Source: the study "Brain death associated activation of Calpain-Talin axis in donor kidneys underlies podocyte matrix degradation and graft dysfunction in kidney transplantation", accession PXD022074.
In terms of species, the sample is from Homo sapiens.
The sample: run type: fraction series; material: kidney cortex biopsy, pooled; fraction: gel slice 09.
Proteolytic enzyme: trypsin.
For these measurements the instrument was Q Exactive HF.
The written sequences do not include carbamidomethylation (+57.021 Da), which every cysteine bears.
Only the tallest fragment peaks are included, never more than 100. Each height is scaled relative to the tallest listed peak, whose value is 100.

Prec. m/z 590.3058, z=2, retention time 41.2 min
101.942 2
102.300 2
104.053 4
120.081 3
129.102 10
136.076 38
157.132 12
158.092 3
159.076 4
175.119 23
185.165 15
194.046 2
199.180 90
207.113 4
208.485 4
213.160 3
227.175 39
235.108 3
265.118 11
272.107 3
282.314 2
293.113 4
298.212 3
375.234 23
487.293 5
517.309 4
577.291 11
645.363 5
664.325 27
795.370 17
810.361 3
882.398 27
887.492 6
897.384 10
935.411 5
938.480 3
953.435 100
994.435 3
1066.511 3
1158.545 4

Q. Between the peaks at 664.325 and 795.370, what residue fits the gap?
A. Delta = 131.045; match: methionine (M) (residue mass 131.040).

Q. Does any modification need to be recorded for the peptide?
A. No.

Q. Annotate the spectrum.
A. y1 = 175.119; y3 = 375.234; y5 = 577.291; y6 = 664.325; y7 = 795.370; y8 = 882.398; y9 = 953.435; y10 = 1066.511; b2 = 227.175; b3 = 298.212; y1-17 = 158.092; a2 = 199.180; AS internal = 159.076; imm M = 104.053

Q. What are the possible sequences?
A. LIASMSSDSLR - 0.99